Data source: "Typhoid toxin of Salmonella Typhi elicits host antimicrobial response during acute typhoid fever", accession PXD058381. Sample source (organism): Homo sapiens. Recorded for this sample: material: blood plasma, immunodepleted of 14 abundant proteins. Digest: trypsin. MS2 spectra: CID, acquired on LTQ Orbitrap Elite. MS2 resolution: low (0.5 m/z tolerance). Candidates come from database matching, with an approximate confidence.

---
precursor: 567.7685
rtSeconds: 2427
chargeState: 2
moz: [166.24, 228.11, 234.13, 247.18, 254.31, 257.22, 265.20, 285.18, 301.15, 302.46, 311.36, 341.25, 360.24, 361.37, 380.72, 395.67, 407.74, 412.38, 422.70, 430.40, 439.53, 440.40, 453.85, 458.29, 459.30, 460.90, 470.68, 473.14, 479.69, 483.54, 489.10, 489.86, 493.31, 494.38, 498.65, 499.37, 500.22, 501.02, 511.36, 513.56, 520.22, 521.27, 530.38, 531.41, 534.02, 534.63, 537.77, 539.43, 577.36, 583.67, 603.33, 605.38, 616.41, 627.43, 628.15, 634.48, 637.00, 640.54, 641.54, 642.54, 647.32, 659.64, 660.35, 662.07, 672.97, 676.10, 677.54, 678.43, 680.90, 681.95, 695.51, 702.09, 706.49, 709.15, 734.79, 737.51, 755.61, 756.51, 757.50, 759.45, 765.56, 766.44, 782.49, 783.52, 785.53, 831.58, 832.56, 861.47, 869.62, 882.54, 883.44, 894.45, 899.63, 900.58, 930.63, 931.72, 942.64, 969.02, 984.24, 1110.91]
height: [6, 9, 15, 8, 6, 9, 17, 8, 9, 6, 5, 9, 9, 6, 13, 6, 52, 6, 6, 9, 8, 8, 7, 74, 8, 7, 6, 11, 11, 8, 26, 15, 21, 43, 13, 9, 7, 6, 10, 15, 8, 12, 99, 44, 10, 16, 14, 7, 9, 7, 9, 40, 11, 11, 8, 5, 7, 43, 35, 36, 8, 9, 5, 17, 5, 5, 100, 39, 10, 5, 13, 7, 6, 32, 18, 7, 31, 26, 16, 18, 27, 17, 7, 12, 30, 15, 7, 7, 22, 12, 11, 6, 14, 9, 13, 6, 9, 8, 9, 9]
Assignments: y6 (677.54), y5 (530.38), b3 (458.29), y7(2+) (407.74), y5 13C (531.41), b4 (605.38), y6 13C (678.43), y2-17 (257.22), a4 (577.36), b3 13C (459.30), b3-18 (440.40), b7 (861.47)
Interpretation: (fo)-EYHFGQAVR - 0.85
Mods: formylation on the N-terminus | Monoisotopic mass: 1133.5254 Da | Precursor mass error: -2.6 ppm | From protein: Complement factor H (CFH, P08603)